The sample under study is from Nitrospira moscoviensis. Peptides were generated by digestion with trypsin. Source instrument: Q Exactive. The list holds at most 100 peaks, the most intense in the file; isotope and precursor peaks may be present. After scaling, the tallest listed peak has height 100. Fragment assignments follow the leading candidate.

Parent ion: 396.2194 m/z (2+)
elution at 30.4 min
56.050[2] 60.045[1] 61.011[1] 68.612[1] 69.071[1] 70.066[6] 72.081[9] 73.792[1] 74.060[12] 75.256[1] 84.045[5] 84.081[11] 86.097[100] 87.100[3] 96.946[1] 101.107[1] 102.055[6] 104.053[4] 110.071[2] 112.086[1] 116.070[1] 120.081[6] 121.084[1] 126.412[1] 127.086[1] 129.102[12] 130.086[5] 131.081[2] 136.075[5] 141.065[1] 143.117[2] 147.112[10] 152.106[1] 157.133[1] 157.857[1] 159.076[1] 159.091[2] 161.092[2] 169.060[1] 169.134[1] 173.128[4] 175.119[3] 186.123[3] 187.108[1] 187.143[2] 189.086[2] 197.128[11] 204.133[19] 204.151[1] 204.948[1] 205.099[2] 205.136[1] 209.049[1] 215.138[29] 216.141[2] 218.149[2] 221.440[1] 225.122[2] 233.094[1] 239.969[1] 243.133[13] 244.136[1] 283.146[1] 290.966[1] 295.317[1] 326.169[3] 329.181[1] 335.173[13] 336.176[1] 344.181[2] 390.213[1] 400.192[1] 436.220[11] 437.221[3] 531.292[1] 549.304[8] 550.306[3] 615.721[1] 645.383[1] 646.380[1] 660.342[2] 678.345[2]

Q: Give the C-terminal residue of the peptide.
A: Lysine, symbol K.

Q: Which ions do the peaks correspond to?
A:
* 74.060 = imm. T
* 84.045 = imm. E-H2O
* 84.081 = imm. K-NH3
* 86.097 = imm. L/I
* 87.100 = imm. L/I 13C
* 101.107 = imm. K
* 102.055 = imm. E
* 104.053 = imm. M
* 129.102 = y1-H2O
* 130.086 = y1-NH3
* 147.112 = y1
* 186.123 = y2-H2O
* 187.108 = y2-NH3
* 204.133 = y2
* 205.099 = int TM-CO
* 215.138 = a2
* 216.141 = a2 13C
* 225.122 = b2-H2O
* 233.094 = int TM
* 243.133 = b2
* 244.136 = b2 13C
* 326.169 = int EIT-H2O
* 335.173 = y3
* 336.176 = y3 13C
* 344.181 = int EIT
* 436.220 = y4
* 437.221 = y4 13C
* 531.292 = y5-H2O
* 549.304 = y5
* 550.306 = y5 13C
* 678.345 = y6

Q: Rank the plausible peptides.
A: LEITMGK 0.99

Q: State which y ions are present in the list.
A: y1, y2, y3, y4, y5 and y6.